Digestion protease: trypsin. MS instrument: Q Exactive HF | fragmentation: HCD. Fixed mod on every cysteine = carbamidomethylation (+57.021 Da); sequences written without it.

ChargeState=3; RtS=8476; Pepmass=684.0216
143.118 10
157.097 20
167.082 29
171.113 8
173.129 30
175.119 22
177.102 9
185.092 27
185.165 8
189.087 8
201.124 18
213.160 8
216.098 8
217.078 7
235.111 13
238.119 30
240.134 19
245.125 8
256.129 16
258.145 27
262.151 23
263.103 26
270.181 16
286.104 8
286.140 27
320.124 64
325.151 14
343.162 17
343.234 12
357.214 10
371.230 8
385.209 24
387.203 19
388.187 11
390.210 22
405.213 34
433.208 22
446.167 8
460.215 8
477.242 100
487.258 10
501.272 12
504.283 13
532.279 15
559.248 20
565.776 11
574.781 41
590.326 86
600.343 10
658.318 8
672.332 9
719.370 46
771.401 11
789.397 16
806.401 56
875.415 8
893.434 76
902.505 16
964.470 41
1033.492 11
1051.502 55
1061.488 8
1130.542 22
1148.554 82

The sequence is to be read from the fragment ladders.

The precursor m/z of 684.0216 at charge 3+ translates to a neutral mass of 2049.043 Da.

The y ions, taken from the C-terminus, build up from water plus a proton (19.018):
y1 175.119: +156.101 = R
y2 262.151: +87.032 = S
y3 390.210: +128.059 = Q
y4 477.242: +87.032 = S
y5 590.326: +113.084 = L/I
y6 719.370: +129.044 = E
y7 806.401: +87.031 = S
y8 893.434: +87.033 = S
y9 964.470: +71.036 = A
y10 1051.502: +87.032 = S
y11 1148.554: +97.052 = P
Step from the last y ion to MH+: 901.50 = an open gap

We read the b series from the N-terminus, starting from a proton (1.007):
b2 263.103: +262.096 = perhaps D + F, or M + M (order unknown)
b3 320.124: +57.021 = G
b4 433.208: +113.084 = L/I
b5 532.279: +99.071 = V
b ion 902.505: +370.226 = an open gap

Putting the steps together: <262.096>GLV<370.226>PSASSELSQSR. This is not a full sequence. L = Leu or Ile.

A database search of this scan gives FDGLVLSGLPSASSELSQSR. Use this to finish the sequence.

- FD: calculated 262.095, observed 262.096
- LSGL: calculated 370.222, observed 370.226
Total: 2049.038 Da calculated, 2049.043 Da from the precursor.

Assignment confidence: very high
Annotation: 175.12 y1, 262.15 y2, 390.21 y3, 477.24 y4, 590.33 y5, 719.37 y6, 806.40 y7, 893.43 y8, 964.47 y9, 1051.50 y10, 1148.55 y11, 574.78 y11^2, 263.10 b2, 320.12 b3, 433.21 b4, 532.28 b5, 902.51 b9, 245.13 y2-NH3, 460.22 y4-NH3, 875.42 y8-H2O, 1033.49 y10-H2O, 1130.54 y11-H2O, 565.78 y11-H2O^2, 771.40 b8-H2O, 235.11 a2, 405.21 a4, 504.28 a5, 143.12 int(GL-CO), 157.10 int(PS-CO), 167.08 int(PS-H2O), 171.11 int(GL), 173.13 int(LS-CO), 185.09 int(PS), 185.17 int(LV-CO), 201.12 int(LS), 213.16 int(LV), 216.10 int(SQ), 238.12 int(PSA-H2O), 240.13 int(LSG-H2O), 256.13 int(PSA), 258.15 int(LSG), 270.18 int(GLV), 286.14 int(DGL), 343.16 int(PSAS), 357.21 int(VLSG), 371.23 int(LSGL), 385.21 int(DGLV)